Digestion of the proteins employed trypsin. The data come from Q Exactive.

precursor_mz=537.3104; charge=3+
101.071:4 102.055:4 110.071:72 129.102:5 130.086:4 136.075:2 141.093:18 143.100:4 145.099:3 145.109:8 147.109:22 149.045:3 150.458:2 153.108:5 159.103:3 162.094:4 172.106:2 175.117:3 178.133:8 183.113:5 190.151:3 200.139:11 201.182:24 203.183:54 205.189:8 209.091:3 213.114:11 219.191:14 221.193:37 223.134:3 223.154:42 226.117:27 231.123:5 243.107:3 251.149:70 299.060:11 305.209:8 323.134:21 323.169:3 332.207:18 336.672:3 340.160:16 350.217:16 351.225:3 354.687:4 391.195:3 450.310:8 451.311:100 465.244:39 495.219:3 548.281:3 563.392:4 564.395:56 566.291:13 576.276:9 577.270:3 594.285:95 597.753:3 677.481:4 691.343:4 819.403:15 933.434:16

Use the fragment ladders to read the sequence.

At charge 3+, a precursor m/z of 537.3104 gives a neutral mass of 1608.909 Da.

y series read C-terminus first; origin at water plus a proton (19.018):
y1 451.311: +432.293 = K(+304.21)
y2 564.395: +113.084 = L/I
y3 677.481: +113.086 = L/I
Mass difference, last y ion to MH+: 932.44 = a gap, not read here

The b ions, taken from the N-terminus, build up from a proton (1.007):
b2 251.149: +250.142 = a gap that fits H + L/I (order open)
b3 350.217: +99.068 = V
b4 465.244: +115.027 = D
b5 594.285: +129.041 = E
b6 691.343: +97.058 = P
b7 819.403: +128.060 = Q
b8 933.434: +114.031 = N
Gap from the last b ion to MH+ - H2O: 658.47 = a gap, not read here

Sequence with mass gaps: <250.142>VDEPQNLLK(itraq8). Any L could be I.

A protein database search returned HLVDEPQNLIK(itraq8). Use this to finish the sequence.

250.142 Da is HL, whose residues add up to 250.143.
Its calculated mass is 1608.914 Da, and the precursor gives 1608.909.

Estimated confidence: confident, 99%
Matched peaks:
451.311 y1
594.285 b5
110.071 H immonium
251.149 b2
564.395 y2
223.154 a2
465.244 b4
226.117 internal PQ
332.207 b3-18
340.160 internal PQN
350.217 b3
933.434 b8
819.403 b7
566.291 a5
576.276 b5-18
305.209 cleaved tag
102.055 E immonium
691.343 b6
101.071 Q immonium
677.481 y3
243.107 internal QN